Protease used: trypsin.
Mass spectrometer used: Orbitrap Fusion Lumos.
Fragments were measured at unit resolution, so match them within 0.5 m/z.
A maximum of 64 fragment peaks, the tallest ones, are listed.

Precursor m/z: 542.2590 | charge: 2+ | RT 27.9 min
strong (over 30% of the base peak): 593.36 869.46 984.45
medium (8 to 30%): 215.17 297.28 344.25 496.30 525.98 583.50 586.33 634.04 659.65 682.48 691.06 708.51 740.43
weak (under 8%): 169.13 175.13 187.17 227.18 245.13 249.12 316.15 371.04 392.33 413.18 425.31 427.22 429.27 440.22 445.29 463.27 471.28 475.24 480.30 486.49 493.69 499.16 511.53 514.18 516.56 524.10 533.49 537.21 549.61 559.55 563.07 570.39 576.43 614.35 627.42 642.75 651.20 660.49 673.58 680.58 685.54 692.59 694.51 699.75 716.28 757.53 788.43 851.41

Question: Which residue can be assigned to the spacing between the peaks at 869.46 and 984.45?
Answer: Delta = 114.99; match: aspartate (D) (residue mass 115.03).

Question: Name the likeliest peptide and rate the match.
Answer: VDEFPAYSR (0.99)

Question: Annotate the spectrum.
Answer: y1 at 175.13, a2 at 187.17, b2 at 215.17, y2-17 at 245.13, y5^2+ at 297.28, a3 at 316.15, b3 at 344.25, y3 at 425.31, a4 at 463.27, y4 at 496.30, b5-18 at 570.39, y5 at 593.36, y6 at 740.43, y7-18 at 851.41, y7 at 869.46, y8 at 984.45